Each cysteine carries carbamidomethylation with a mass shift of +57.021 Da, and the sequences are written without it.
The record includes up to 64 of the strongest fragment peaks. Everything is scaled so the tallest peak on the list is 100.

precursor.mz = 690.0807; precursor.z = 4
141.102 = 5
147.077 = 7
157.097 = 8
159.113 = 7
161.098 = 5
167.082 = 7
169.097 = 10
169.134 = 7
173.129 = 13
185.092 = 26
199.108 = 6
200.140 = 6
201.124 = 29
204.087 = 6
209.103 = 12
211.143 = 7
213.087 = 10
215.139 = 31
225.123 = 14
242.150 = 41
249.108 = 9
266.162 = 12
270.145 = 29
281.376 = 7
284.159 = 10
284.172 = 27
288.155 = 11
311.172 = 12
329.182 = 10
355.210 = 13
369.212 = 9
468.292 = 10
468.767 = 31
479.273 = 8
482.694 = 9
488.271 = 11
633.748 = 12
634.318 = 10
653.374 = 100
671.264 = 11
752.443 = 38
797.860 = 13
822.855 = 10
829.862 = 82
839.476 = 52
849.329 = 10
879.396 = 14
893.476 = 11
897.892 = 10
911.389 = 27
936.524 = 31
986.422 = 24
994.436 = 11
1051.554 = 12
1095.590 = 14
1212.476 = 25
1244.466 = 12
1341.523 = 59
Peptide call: LEDNM[Oxidation]YKRSNEFDYPSVGQLAHK
Reliability: very likely
Lower-ranked matches: nothing close
Molecular formula: C120H181N33O40S; Calculated monoisotopic mass: 2756.2864 Da; Precursor mass error: +2.6 ppm; Matched intensity: 55%; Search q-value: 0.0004; Measured neutral mass: 2756.294 Da; Residues whose order the peaks leave open: L1-D13, G18-Q19, H22-K23
Assigned peaks:
y6	653.374
b13^2	829.862
y8	839.476
internal QL	242.150
y7	752.443
y9	936.524
a2	215.139
y9^2	468.767
b14^2	911.389
y2	284.172
internal PS	185.092
b2-18	225.123
y3	355.210
internal AH	209.103
y2-18	266.162
b16-18^2	994.436
internal PSV	284.159
y4	468.292
internal VG	157.097
internal PS-18	167.082

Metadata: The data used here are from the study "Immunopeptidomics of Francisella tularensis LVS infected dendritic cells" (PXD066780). The samples were not digested with a protease. Tandem mass spectra were obtained on Q Exactive.